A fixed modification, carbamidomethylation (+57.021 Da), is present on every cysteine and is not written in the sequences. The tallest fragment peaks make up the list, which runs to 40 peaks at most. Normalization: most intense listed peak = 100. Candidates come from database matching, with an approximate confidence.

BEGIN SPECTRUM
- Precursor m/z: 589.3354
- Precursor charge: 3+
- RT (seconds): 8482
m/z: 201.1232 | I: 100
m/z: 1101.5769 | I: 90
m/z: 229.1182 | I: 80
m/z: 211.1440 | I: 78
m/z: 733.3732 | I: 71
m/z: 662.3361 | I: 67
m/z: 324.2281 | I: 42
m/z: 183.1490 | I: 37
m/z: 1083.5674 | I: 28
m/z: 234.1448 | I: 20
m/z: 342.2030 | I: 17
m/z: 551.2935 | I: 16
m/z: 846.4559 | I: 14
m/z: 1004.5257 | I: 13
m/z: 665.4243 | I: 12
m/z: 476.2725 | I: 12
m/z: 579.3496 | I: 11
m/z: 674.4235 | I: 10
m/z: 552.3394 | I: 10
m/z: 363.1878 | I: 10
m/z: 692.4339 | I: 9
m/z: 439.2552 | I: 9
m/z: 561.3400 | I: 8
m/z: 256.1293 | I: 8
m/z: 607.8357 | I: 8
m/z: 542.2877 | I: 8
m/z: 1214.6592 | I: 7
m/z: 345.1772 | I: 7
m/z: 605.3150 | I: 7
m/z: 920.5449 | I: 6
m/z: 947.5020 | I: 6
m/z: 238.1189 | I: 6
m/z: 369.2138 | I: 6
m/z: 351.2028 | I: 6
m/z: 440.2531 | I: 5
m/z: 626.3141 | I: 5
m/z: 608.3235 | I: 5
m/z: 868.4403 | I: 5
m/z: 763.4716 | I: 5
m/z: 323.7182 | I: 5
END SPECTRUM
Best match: DLLPLLPGTIAGEIESK (high, 99%)
Calculated monoisotopic mass: 1764.9873 Da
Matched intensity: 93%
Bonds covered: 14 of 16
Protein's organism: Homo sapiens
Neutral mass: 1764.984 Da
Identified fragments:
- y2, 234.1448
- y3, 363.1878
- y4, 476.2725
- y5, 605.3150
- y6, 662.3361
- y7, 733.3732
- y8, 846.4559
- y9, 947.5020
- y10, 1004.5257
- y11, 1101.5769
- y11²⁺, 551.2935
- y12, 1214.6592
- y12²⁺, 607.8357
- b2, 229.1182
- b3, 342.2030
- b4, 439.2552
- b5, 552.3394
- b6, 665.4243
- b9, 920.5449
- y3-H2O, 345.1772
- y11-H2O, 1083.5674
- y11-H2O²⁺, 542.2877
- a2, 201.1232
- int(LP-CO), 183.1490
- int(LP), 211.1440
- int(PGT-H2O), 238.1189
- int(PGT), 256.1293
- int(LLP), 324.2281
- int(LPGT), 369.2138
- int(PGTIA), 440.2531
- int(PLLPGT), 579.3496

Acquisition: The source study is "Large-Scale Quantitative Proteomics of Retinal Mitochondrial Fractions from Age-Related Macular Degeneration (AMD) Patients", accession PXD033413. Sample from Homo sapiens. Proteolysis: trypsin. Data acquired on Orbitrap Fusion Lumos.